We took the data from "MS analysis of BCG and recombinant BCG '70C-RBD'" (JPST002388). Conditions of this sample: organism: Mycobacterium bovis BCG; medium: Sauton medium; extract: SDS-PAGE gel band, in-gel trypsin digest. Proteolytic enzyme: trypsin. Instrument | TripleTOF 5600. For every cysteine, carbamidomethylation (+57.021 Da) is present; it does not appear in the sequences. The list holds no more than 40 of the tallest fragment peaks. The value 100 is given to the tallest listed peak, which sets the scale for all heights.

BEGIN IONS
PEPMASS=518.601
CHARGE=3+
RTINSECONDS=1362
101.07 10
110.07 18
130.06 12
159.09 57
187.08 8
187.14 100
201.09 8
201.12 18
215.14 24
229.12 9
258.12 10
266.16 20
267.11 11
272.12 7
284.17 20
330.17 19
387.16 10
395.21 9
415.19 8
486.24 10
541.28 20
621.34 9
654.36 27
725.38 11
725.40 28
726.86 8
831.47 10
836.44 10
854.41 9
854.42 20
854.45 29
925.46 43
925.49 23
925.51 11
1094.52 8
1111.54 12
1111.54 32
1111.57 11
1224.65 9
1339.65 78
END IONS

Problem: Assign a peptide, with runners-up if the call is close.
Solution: TLDLWAEALQEHK
Assignment confidence: firm

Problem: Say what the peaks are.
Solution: 101.07 is imm(Q); 110.07 is imm(H); 159.09 is imm(W); 187.14 is a2; 201.09 is internal AE; 201.12 is internal LD-CO; 215.14 is b2; 229.12 is internal LD; 258.12 is internal WA; 266.16 is y2-H2O; 267.11 is internal EH; 272.12 is internal AEA; 284.17 is y2; 330.17 is b3; 387.16 is internal WAE; 395.21 is y3-H2O; 415.19 is internal DLW; 486.24 is internal DLWA; 541.28 is y4; 654.36 is y5; 725.40 is y6; 726.86 is y12^2; 836.44 is y7-H2O; 854.42 is y7; 925.49 is y8; 1094.52 is y9-NH3; 1111.54 is y9; 1224.65 is y10; 1339.65 is y11

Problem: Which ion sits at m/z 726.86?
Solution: m/z 726.86 is labelled y12^2, which refers to the last 12 residues (LDLWAEALQEHK), charge 2+.

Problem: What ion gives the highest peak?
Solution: The signal at m/z 187.14 corresponds to a2, namely the first 2 residues (TL), charge 1+, minus CO.

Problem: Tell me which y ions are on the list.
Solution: y2, y4, y5, y6, y7, y8, y9, y10, y11 and y12.